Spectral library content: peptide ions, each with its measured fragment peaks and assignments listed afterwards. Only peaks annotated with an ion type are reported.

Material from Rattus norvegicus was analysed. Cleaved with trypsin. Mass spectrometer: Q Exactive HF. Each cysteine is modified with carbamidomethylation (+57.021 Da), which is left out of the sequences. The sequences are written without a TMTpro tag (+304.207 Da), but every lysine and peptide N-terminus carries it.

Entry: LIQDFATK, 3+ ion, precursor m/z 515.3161
```
* 120.0807=999 <immonium F>
* 244.0928=106 <int(QD)>
* 305.2144=78 <whole tag>
* 357.1767=39 <int(IQD)>
* 390.3036=72 <a1>
* 418.2985=620 <b1>
* 451.3199=318 <y1>
* 531.3826=527 <b2>
* 534.3571=35 <y2-H2O>
* 552.3677=483 <y2>
* 605.3943=156 <y3-H2O>
* 623.4048=239 <y3>
* 659.4412=152 <b3>
* 752.4622=40 <y4-H2O>
* 757.4417=51 <b4-NH3>
* 770.4736=34 <y4>
* 774.4680=914 <b4>
* 867.4899=29 <y5-H2O>
* 885.4999=29 <y5>
* 921.5366=41 <b5>
```
Match confidence: 0.99

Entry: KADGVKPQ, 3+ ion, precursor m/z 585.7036
```
* 147.0763=82 <y1>
* 244.1290=326 <y2>
* 305.2143=300 <whole tag>
* 737.5159=87 <b1>
* 832.5211=190 <y5>
* 923.5806=344 <b3>
* 1018.5864=83 <y7>
* 1051.6760=148 <a5>
* 1079.6711=249 <b5>
* 1483.9799=74 <a6>
* 1511.9709=338 <b6>
* 1755.0936=999 <precursor>
```
Match confidence: 0.99

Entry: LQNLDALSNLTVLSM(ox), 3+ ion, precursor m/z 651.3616
```
* 166.0532=440 <y1>
* 189.0869=169 <y2-CH4SO>
* 201.1233=88 <int(LS)>
* 202.0822=82 <int(SN)>
* 228.1342=107 <int(NL)>
* 235.0748=67 <y2-H2O>
* 253.0853=539 <y2>
* 305.2146=101 <whole tag>
* 366.1693=116 <y3>
* 418.2990=527 <b1>
* 546.3573=637 <b2>
* 632.4053=66 <a3>
* 660.4004=999 <b3>
* 773.4838=277 <b4>
* 871.4834=130 <b5-NH3>
* 888.5109=606 <b5>
* 942.5229=90 <b6-NH3>
* 959.5483=658 <b6>
* 1072.6324=110 <b7>
* 1159.6617=98 <b8>
* 1386.7915=61 <b10>
```
Match confidence: 0.99